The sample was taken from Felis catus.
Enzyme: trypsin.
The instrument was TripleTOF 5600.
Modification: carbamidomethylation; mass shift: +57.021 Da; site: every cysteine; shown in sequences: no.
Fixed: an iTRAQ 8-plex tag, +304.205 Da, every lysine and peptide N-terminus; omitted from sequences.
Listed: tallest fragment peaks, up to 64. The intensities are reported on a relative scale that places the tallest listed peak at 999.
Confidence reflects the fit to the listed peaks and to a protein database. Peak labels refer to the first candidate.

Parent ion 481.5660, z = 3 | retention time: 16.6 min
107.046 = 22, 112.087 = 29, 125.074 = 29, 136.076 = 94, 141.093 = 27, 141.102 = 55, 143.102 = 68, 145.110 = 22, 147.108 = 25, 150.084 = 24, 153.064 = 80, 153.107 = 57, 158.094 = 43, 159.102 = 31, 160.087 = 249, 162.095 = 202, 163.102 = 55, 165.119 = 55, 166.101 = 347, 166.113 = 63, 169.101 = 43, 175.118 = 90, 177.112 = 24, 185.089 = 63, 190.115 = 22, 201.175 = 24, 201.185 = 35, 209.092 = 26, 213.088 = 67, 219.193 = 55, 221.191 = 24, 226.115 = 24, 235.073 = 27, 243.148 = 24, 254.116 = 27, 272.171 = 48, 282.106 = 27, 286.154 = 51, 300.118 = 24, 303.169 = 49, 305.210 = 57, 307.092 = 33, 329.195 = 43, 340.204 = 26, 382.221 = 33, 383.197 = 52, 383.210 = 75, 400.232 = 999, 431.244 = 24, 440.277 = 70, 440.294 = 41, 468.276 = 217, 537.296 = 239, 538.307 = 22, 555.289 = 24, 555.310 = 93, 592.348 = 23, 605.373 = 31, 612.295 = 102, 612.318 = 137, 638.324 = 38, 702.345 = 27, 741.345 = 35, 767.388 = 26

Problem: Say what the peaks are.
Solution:
- y1 +R, 175.118
- y4 +PAG, 400.232
- y6 +PD, 612.318
- y7 +E, 741.345
- b1 +Y, 468.276
- b2 +S, 555.310
- b3 +M[Oxidation], 702.345
- y1-17, 158.094
- y3-17, 286.154
- y4-18, 382.221
- y4-17, 383.210
- b2-18, 537.296
- b4-64, 767.388
- a1, 440.277
- PD internal, 213.088
- immonium R-17, 112.087
- immonium Y, 136.076

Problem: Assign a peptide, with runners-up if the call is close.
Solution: YSM[Oxidation]EPDPAGR
ID confidence: 99%

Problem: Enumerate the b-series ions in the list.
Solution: b1, b2 and b3.

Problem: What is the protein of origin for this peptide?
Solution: G-protein coupled receptors family 3 profile domain-containing protein (GABBR2, A0ABI7WTH7), residues 628 to 637.